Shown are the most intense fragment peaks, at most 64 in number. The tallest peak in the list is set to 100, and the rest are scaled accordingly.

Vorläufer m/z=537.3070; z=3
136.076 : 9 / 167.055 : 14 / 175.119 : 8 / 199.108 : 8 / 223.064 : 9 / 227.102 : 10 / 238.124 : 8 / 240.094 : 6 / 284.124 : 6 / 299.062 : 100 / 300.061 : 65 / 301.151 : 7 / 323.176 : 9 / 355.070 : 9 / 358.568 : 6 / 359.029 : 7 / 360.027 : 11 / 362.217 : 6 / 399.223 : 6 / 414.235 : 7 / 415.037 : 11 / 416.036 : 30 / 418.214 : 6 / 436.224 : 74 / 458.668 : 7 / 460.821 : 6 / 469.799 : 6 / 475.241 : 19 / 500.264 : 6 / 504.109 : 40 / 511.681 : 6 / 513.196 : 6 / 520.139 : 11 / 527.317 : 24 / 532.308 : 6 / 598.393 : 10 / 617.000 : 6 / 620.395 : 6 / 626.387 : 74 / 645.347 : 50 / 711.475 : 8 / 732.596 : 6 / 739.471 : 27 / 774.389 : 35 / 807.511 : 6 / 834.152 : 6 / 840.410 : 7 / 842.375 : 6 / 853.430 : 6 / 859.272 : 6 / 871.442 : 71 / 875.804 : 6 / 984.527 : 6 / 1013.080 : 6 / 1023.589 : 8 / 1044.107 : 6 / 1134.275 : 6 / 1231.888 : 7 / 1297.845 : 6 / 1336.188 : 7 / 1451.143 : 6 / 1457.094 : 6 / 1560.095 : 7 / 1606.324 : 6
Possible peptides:
* KGDLLVLPEGIYHR: 99%
Molecular formula: C74H120N20O20 | Precursor error: +0.2 ppm | Backbone bonds with an ion: 9 of 13 | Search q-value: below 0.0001 | Protein's organism: Chlamydomonas reinhardtii | Measured neutral mass: 1608.899 Da
Marked peaks:
136.076 : 9 (Y immonium) / 167.055 : 14 (unassigned) / 175.119 : 8 (y1) / 199.108 : 8 (b4-NH3(2+)) / 223.064 : 9 (unassigned) / 227.102 : 10 (internal PE) / 238.124 : 8 (y3(2+)) / 240.094 : 6 (unassigned) / 284.124 : 6 (b3-NH3) / 299.062 : 100 (unassigned) / 300.061 : 65 (unassigned) / 301.151 : 7 (b3) / 323.176 : 9 (y5(2+)) / 355.070 : 9 (unassigned) / 358.568 : 6 (unassigned) / 359.029 : 7 (unassigned) / 360.027 : 11 (unassigned) / 362.217 : 6 (unassigned) / 399.223 : 6 (internal GDLL) / 414.235 : 7 (b4) / 415.037 : 11 (unassigned) / 416.036 : 30 (unassigned) / 418.214 : 6 (unassigned) / 436.224 : 74 (y7(2+)) / 458.668 : 7 (unassigned) / 460.821 : 6 (unassigned) / 469.799 : 6 (unassigned) / 475.241 : 19 (y3) / 500.264 : 6 (unassigned) / 504.109 : 40 (unassigned) / 511.681 : 6 (unassigned) / 513.196 : 6 (unassigned) / 520.139 : 11 (unassigned) / 527.317 : 24 (b5) / 532.308 : 6 (unassigned) / 598.393 : 10 (a6) / 617.000 : 6 (unassigned) / 620.395 : 6 (unassigned) / 626.387 : 74 (b6) / 645.347 : 50 (y5) / 711.475 : 8 (a7) / 732.596 : 6 (unassigned) / 739.471 : 27 (b7) / 774.389 : 35 (y6) / 807.511 : 6 (unassigned) / 834.152 : 6 (unassigned) / 840.410 : 7 (unassigned) / 842.375 : 6 (unassigned) / 853.430 : 6 (y7-H2O) / 859.272 : 6 (unassigned) / 871.442 : 71 (y7) / 875.804 : 6 (unassigned) / 984.527 : 6 (y8) / 1013.080 : 6 (unassigned) / 1023.589 : 8 (unassigned) / 1044.107 : 6 (unassigned) / 1134.275 : 6 (unassigned) / 1231.888 : 7 (unassigned) / 1297.845 : 6 (unassigned) / 1336.188 : 7 (unassigned) / 1451.143 : 6 (unassigned) / 1457.094 : 6 (unassigned) / 1560.095 : 7 (unassigned) / 1606.324 : 6 (unassigned)

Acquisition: Species sampled: Chlamydomonas reinhardtii. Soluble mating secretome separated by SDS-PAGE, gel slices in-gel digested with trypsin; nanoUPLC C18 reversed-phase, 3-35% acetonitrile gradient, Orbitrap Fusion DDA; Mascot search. Conditions of this sample: material: soluble secretome of mating gametes; extract: SDS-PAGE gel slice, tryptic digest. Digestion: trypsin. Acquisition instrument: Orbitrap Fusion.